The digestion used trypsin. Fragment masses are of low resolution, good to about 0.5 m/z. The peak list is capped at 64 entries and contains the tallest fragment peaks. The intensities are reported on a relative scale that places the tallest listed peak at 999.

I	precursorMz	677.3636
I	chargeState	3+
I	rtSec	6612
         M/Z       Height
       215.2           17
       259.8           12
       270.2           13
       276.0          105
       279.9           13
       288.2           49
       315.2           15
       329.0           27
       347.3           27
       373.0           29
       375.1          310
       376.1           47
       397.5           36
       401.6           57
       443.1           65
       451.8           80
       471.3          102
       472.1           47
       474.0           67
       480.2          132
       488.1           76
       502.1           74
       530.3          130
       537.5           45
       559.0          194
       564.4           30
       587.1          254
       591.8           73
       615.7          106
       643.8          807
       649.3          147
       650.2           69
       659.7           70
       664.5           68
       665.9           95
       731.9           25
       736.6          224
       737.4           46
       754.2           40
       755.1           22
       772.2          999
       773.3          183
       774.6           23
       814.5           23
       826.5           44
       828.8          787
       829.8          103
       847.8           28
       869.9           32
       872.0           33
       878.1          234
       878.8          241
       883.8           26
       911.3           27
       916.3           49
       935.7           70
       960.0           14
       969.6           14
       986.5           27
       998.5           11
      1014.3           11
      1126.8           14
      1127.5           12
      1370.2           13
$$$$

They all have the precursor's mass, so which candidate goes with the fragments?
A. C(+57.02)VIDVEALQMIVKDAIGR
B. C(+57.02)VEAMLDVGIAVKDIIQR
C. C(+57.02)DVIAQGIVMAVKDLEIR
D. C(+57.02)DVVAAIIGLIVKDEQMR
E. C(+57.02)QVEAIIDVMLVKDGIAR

C

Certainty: very strong, 99%
Annotated peaks:
276.0 b2
288.2 y2
375.1 b3
376.1 b3 isotope
488.1 b4
530.3 y4
587.1 y10^2+
643.8 y11^2+
736.6 y13^2+
772.2 y14^2+
828.8 y15^2+
872.0 b16^2+
878.1 y16^2+
935.7 y17^2+